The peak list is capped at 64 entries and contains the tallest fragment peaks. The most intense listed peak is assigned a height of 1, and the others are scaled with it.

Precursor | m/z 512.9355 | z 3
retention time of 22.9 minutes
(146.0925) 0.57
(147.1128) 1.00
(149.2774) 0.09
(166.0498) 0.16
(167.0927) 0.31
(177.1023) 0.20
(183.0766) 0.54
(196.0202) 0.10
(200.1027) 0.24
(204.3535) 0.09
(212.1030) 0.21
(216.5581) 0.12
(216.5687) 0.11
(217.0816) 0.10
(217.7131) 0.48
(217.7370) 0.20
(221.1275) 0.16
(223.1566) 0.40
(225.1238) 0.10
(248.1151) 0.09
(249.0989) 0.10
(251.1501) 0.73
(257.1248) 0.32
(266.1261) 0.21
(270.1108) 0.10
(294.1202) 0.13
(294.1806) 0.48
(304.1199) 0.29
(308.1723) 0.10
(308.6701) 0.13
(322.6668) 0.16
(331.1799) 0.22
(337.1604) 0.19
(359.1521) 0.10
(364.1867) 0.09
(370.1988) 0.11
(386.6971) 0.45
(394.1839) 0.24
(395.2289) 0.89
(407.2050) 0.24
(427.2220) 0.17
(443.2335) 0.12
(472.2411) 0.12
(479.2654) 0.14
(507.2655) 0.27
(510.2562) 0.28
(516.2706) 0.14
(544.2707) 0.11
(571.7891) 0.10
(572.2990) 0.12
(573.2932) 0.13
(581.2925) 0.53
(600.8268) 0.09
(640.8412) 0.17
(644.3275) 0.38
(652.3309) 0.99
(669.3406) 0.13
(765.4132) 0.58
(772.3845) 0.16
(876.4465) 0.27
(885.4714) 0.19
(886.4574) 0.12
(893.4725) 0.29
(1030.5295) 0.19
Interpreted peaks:
m/z 147.1128: y1+
m/z 294.1806: y2+
m/z 395.2289: y3+
m/z 510.2562: y4+
m/z 581.2925: y5+
m/z 652.3309: y6+
m/z 765.4132: y7+
m/z 893.4725: y8+
m/z 1030.5295: y9+
m/z 640.8412: y11++
m/z 257.1248: b2+
m/z 394.1839: b3+
m/z 507.2655: b4+
m/z 644.3275: b5+
m/z 322.6668: b5++
m/z 772.3845: b6+
m/z 386.6971: b6++
m/z 885.4714: b7+
m/z 443.2335: b7++
m/z 571.7891: b10++
m/z 876.4465: y8-NH3+
m/z 217.0816: internal DT
m/z 223.1566: internal HL-CO
m/z 251.1501: internal HL
m/z 266.1261: internal QH
m/z 516.2706: internal QHLH
Best hit: (cam)-AQHLHQLAADTFK
Match confidence: possible, 60%
Other candidates: AQH(cam)LHQLAADTFK (unlikely, 10%); another sequence or form (unlikely, 30%)
Measured neutral mass: 1535.785 Da

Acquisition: The sample analysed here came from Bos taurus. Frozen pituitary tissue was bead-homogenised and the protein extracted, then digested with the PreOmics iST kit. Label-free LC-MS/MS used an M-Class UPLC coupled to a Q Exactive HF-X in random order. Proteins were quantified with MaxQuant. Sample details: material: anterior pituitary; treatment: high plane of nutrition; time: 21 weeks of age. Peptides were produced with trypsin as the protease. Fragmentation was done with HCD.